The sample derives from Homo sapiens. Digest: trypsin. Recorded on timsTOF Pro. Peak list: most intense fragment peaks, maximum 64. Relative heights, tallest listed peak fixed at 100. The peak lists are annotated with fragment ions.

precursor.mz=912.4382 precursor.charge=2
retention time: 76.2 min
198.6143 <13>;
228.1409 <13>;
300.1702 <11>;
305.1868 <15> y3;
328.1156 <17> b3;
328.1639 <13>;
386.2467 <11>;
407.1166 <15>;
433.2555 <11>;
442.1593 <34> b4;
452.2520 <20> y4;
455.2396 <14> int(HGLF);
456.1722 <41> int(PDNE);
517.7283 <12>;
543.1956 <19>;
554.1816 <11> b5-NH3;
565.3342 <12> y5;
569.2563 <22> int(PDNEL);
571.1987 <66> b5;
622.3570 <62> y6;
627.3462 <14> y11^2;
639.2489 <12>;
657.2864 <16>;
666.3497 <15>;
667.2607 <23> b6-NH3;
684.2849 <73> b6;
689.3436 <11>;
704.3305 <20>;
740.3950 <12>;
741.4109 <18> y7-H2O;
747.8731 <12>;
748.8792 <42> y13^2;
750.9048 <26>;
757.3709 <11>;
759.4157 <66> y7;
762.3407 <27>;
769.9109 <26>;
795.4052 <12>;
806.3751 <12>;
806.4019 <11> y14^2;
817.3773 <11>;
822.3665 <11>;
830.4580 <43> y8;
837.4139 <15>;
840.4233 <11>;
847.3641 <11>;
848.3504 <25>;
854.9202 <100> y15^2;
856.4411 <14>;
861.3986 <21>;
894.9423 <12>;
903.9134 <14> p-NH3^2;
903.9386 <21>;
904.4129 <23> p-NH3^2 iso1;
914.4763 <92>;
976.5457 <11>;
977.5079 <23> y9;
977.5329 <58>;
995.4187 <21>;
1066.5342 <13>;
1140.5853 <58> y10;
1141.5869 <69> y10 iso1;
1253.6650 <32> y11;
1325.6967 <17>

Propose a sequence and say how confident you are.
DPDNELYFAHGLFSAK, probability 99%

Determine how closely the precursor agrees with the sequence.
Theory gives m/z 912.4336; the error is then +5.1 ppm.

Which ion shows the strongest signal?
m/z 854.9202 corresponds to y15^2, i.e. the last 15 residues (PDNELYFAHGLFSAK), charge 2+.